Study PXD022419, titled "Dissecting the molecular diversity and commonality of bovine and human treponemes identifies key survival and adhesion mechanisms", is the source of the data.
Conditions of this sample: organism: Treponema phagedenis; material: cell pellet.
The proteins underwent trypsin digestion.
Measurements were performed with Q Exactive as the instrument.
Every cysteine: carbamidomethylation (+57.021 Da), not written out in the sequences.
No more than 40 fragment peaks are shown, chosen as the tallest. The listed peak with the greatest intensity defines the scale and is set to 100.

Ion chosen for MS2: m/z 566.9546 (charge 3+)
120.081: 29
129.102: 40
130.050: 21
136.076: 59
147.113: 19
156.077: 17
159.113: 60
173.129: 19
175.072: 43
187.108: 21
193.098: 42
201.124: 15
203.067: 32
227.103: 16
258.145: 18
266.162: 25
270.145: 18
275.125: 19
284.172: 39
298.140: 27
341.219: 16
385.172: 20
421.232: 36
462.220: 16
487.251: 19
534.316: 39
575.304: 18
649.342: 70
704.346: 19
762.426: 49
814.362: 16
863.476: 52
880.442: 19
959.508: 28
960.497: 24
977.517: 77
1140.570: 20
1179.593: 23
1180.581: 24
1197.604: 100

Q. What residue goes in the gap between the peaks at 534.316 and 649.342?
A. Gap of 115.026 observed, consistent with residue mass 115.027 for aspartate (D).

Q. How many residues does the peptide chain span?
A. The peptide is 15 residues long.

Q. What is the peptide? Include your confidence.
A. DSLSVGYNTIDLHHK
Chance of being right: 99%
Other contenders: n/a

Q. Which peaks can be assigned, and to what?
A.
y1-H2O 129.102
Y immonium 136.076
y1 147.113
int. SV-CO 159.113
int. SL-CO 173.129
a2 175.072
int. SV 187.108
int. SL 201.124
b2 203.067
y2-H2O 266.162
int. HH 275.125
y2 284.172
b3-H2O 298.140
b4-H2O 385.172
y3 421.232
y4 534.316
y5 649.342
y6 762.426
y7 863.476
y8-H2O 959.508
y8-NH3 960.497
y8 977.517
y10-H2O 1179.593
y10-NH3 1180.581
y10 1197.604
Probable co-eluting peptide: KPIPEEEGLELADEK (3+, m/z 566.29): y4 462.220, y5 575.304, y6 704.346, b8 880.442